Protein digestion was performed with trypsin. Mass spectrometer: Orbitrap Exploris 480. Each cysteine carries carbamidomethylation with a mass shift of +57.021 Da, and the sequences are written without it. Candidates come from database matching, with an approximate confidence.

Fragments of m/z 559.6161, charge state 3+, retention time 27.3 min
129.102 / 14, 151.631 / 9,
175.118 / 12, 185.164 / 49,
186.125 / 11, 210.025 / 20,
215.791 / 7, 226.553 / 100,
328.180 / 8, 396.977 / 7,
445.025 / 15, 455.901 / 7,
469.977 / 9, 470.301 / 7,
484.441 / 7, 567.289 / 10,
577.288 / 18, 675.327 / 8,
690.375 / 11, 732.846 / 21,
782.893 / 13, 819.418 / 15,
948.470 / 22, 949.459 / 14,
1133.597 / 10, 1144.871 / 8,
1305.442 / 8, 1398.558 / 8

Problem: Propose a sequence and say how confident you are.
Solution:
1. IVDSEGKEEISTVDR (99%)

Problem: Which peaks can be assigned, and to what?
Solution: y1 at 175.118, a2 at 185.164, y10^2 at 567.289, y5 at 577.288, y12^2 at 675.327, y6 at 690.375, y13^2 at 732.846, y7 at 819.418, y8 at 948.470, y10 at 1133.597

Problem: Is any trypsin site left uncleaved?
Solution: Missed after K7; count 1.